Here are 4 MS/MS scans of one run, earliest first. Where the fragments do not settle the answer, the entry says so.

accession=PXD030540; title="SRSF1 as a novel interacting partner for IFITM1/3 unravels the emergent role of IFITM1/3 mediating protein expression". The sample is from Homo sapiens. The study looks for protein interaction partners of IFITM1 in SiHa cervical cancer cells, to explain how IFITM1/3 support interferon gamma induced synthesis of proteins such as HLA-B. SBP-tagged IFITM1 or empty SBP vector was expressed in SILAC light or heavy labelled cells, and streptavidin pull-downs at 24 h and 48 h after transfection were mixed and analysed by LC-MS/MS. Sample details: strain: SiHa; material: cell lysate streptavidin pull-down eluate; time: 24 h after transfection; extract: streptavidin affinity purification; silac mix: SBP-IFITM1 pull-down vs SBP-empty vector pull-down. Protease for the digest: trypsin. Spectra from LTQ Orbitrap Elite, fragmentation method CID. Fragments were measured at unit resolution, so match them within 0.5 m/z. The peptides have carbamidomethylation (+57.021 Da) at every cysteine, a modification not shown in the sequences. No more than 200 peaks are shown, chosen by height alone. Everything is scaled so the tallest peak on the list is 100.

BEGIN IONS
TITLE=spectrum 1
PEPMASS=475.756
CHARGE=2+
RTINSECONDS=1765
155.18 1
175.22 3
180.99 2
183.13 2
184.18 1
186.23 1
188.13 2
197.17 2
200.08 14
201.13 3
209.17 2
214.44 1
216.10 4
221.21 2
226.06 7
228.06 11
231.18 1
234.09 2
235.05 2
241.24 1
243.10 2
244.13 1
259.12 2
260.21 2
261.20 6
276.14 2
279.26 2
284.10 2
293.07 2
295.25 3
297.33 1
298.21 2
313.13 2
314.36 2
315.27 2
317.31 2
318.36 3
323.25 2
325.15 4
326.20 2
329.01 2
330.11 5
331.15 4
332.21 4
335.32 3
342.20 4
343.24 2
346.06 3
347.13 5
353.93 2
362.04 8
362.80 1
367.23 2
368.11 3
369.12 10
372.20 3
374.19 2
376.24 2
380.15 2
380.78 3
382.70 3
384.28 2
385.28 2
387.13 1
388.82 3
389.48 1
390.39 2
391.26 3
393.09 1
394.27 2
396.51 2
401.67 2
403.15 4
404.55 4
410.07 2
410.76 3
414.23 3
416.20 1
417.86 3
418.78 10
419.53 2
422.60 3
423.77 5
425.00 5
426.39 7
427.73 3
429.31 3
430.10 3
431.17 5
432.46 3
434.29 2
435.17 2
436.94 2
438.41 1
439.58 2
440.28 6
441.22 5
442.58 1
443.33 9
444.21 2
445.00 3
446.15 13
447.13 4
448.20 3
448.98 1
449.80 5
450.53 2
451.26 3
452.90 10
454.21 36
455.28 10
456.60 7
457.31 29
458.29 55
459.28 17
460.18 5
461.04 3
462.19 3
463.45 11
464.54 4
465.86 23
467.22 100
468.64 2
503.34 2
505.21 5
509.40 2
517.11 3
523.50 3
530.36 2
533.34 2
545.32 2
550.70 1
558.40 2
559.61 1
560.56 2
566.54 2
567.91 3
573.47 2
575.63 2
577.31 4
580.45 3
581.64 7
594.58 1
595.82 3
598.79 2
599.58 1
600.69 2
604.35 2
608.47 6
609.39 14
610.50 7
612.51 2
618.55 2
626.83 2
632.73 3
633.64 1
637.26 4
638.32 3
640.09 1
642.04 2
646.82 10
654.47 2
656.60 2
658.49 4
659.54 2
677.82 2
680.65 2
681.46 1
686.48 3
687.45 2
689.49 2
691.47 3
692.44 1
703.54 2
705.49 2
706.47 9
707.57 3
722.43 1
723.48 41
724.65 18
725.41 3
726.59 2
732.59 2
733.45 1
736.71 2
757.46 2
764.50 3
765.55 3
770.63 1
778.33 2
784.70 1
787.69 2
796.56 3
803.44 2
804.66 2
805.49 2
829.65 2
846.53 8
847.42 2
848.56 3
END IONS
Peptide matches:
- NLNYQK(carb)K: 75%
- NLNYQKK(carb): 15%
Protein: Methylcrotonoyl-CoA carboxylase beta chain, mitochondrial (MCCC2, Q9HCC0) | Location: 293-299
Identified fragments, assuming the first: 200.08 (a2), 228.06 (b2), 325.15 (b3-NH3), 342.20 (b3), 362.04 (y5++), 418.78 (y6++), 446.15 (y3), 447.13 (y3 isotope), 467.22 (precursor-H2O++), 505.21 (b4), 609.39 (y4), 610.50 (y4 isotope), 706.47 (y5-NH3), 707.57 (y5-NH3 isotope), 723.48 (y5), 724.65 (y5 isotope)

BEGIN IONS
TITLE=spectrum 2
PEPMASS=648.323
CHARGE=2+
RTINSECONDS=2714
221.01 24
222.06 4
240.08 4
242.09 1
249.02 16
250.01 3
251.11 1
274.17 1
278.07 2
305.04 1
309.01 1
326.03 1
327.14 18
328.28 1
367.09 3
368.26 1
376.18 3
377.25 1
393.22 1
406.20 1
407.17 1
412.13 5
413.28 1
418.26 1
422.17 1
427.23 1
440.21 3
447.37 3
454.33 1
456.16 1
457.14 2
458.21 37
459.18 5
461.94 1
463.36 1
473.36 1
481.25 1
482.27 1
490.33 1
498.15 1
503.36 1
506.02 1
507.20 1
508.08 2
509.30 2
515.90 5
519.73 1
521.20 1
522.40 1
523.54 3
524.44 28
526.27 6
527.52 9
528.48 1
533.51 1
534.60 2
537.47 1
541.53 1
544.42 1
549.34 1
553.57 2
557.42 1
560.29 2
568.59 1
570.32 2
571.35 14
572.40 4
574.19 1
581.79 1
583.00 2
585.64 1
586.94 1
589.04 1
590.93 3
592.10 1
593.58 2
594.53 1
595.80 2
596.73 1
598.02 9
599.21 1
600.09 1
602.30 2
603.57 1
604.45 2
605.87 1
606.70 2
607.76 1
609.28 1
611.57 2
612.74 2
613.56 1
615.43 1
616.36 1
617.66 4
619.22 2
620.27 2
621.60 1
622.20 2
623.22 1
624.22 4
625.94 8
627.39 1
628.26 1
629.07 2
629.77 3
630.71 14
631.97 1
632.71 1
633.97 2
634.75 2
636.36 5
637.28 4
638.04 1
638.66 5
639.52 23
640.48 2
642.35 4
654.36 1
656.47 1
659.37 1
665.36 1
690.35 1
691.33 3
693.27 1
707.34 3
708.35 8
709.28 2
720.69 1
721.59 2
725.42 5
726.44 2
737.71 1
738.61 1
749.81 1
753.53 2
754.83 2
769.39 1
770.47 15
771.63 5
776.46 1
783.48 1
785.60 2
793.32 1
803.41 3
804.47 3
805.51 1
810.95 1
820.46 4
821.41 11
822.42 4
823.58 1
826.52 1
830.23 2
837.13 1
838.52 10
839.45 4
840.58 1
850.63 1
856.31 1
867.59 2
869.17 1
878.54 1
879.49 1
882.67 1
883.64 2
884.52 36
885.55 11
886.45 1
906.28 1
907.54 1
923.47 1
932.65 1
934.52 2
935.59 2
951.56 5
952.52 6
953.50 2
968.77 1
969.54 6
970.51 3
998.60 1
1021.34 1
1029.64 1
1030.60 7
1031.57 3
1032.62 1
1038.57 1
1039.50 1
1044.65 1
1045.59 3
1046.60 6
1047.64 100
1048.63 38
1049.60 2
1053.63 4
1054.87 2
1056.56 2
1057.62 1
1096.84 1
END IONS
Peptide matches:
- TFYNQAIMSSK(+6): 99%
Formula: C51[13C]6H88N14O18S | Share of listed intensity explained: 65% | Protein: Methylcrotonoyl-CoA carboxylase beta chain, mitochondrial (MCCC2, Q9HCC0) | Location: 194-204
Identified fragments: 221.01 (a2), 240.08 (y2), 249.02 (b2), 327.14 (y3), 412.13 (b3), 413.28 (b3 isotope), 440.21 (y4-H2O), 458.21 (y4), 459.18 (y4 isotope), 524.44 (y9++), 526.27 (b4), 571.35 (y5), 572.40 (y5 isotope), 598.02 (y10++), 636.36 (b5-H2O), 639.52 (precursor-H2O++), 642.35 (y6), 707.34 (b6-H2O), 708.35 (b6-NH3), 709.28 (b6-NH3 isotope), 725.42 (b6), 726.44 (b6 isotope), 770.47 (y7), 771.63 (y7 isotope), 820.46 (b7-H2O), 821.41 (b7-NH3), 822.42 (b7-NH3 isotope), 838.52 (b7), 839.45 (b7 isotope), 884.52 (y8), 885.55 (y8 isotope), 951.56 (b8-H2O), 952.52 (b8-NH3), 953.50 (b8-NH3 isotope), 969.54 (b8), 970.51 (b8 isotope), 1030.60 (y9-NH3), 1031.57 (y9-NH3 isotope), 1047.64 (y9), 1048.63 (y9 isotope)

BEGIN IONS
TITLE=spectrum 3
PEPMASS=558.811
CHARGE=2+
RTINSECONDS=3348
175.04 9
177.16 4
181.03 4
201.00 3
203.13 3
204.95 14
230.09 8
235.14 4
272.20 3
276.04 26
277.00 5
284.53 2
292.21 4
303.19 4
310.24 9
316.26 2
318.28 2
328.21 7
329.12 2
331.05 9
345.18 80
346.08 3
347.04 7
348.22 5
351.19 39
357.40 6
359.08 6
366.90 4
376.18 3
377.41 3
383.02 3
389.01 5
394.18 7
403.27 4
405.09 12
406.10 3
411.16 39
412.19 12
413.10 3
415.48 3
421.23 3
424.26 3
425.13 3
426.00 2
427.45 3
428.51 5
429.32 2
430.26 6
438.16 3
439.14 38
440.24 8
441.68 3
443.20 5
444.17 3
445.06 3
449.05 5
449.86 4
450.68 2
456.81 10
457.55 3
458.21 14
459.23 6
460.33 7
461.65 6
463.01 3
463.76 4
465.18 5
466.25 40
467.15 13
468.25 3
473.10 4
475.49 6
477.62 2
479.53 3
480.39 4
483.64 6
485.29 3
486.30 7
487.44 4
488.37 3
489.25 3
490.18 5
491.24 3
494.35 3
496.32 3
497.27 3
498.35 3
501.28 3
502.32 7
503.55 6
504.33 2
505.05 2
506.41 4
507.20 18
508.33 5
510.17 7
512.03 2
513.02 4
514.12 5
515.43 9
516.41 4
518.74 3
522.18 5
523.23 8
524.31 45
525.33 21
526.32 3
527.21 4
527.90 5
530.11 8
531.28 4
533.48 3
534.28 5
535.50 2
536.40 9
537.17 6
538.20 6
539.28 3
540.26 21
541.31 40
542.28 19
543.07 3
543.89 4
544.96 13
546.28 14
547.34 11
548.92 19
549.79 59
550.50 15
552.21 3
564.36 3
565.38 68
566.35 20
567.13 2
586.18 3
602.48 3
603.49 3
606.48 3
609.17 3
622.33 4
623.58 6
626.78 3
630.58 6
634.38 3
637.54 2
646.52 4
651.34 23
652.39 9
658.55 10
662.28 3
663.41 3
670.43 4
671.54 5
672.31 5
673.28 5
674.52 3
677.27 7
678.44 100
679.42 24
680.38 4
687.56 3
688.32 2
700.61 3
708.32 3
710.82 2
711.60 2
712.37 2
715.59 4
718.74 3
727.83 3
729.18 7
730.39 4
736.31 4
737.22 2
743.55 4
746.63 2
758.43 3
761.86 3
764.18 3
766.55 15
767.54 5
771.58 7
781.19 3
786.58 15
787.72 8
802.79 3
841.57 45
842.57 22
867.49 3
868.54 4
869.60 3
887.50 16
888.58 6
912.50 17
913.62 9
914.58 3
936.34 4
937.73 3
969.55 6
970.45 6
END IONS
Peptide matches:
- FGAYIVDGLR(+6): 99%
Formula: C46[13C]6H79N13O14 | Share of listed intensity explained: 37%
Identified fragments: 204.95 (b2), 276.04 (b3), 351.19 (y3), 411.16 (a4), 439.14 (b4), 440.24 (b4 isotope), 456.81 (y8++), 466.25 (y4), 467.15 (y4 isotope), 534.28 (b5-H2O), 549.79 (precursor-H2O++), 565.38 (y5), 566.35 (y5 isotope), 651.34 (b6), 652.39 (b6 isotope), 678.44 (y6), 679.42 (y6 isotope), 841.57 (y7), 842.57 (y7 isotope), 912.50 (y8), 913.62 (y8 isotope), 969.55 (y9)

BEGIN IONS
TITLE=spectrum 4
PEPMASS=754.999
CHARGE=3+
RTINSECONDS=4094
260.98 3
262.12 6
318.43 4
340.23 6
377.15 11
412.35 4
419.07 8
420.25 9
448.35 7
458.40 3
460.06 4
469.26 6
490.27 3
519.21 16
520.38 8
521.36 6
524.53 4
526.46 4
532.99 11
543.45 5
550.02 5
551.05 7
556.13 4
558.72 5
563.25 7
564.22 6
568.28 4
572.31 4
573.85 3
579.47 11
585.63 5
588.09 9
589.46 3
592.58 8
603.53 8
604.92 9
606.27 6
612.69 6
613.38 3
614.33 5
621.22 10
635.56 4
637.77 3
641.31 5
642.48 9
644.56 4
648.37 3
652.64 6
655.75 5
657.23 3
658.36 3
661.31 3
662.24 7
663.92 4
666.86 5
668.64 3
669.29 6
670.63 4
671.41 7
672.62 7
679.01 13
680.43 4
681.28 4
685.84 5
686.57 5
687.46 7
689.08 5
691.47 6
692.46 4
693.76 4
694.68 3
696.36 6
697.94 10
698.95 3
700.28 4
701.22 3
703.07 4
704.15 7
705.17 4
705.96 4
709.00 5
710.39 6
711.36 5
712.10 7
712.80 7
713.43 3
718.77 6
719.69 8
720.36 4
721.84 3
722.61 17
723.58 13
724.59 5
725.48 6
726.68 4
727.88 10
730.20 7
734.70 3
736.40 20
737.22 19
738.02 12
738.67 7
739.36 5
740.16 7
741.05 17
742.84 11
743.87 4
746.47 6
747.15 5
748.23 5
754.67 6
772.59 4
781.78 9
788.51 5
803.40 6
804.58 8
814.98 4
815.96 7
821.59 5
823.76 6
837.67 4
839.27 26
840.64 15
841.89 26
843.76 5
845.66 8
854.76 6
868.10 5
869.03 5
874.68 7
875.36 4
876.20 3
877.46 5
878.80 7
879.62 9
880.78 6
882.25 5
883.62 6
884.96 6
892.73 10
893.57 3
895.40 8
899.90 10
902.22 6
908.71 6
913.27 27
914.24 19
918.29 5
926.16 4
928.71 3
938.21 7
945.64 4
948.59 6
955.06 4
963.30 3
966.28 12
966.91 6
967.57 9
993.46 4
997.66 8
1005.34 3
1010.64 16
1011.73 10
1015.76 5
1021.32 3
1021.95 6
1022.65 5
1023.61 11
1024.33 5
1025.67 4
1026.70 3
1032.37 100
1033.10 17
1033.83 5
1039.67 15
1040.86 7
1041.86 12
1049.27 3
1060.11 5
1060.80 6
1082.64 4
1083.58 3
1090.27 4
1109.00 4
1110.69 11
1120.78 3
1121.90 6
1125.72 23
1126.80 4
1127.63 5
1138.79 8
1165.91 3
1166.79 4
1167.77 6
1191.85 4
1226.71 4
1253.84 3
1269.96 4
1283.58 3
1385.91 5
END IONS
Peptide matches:
- TVMENFVAFVDK(carb)CCAADDK: 90%
Formula: C95H147N25O33S3 | Share of listed intensity explained: 18% | Protein: Albumin (ALB, P02769) | Location: 569-587
Identified fragments: 377.15 (y3), 448.35 (y4), 519.21 (y5), 839.27 (y7), 892.73 (b8), 893.57 (b8 isotope), 1010.64 (y8), 1011.73 (y8 isotope), 1032.37 (y17++), 1039.67 (b9), 1040.86 (b9 isotope), 1125.72 (y9), 1126.80 (y9 isotope), 1138.79 (b10)